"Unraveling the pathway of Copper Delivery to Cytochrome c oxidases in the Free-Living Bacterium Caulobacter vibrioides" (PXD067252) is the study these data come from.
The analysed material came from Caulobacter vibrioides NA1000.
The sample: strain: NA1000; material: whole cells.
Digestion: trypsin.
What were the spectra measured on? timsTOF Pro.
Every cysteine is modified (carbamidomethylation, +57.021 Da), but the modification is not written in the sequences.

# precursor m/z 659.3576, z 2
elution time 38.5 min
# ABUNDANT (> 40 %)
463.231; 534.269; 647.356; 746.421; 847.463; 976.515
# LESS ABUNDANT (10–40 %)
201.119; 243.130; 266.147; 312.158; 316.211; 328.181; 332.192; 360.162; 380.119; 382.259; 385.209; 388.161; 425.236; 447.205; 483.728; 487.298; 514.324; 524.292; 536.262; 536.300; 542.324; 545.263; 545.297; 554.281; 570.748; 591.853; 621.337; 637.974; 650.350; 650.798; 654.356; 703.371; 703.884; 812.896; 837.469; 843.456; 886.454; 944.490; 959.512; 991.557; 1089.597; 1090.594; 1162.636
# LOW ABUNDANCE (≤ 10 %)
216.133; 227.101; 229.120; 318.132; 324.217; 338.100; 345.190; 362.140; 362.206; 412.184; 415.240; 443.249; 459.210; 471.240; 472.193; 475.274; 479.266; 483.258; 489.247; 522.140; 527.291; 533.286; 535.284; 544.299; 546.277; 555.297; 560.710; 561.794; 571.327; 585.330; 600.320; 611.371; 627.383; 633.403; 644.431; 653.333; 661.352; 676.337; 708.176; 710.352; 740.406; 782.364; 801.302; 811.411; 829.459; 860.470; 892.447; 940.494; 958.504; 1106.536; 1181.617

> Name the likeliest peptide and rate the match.
1. EVLETVLAMNAK [secure]

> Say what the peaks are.
b2 (229.12); y3 (332.19); internal-AMNA (388.16); y8-H2O²⁺ (415.24); a4 (443.25); y4 (463.23); b4 (471.24); y5 (534.27); y10-H2O²⁺ (536.30); y10²⁺ (545.30); b5-H2O (554.28); y6 (647.36); precursor-H2O²⁺ (650.35); y7 (746.42); y8-H2O (829.46); b8-H2O (837.47); y8 (847.46); y9-H2O (958.50); y9 (976.52); y10 (1089.60)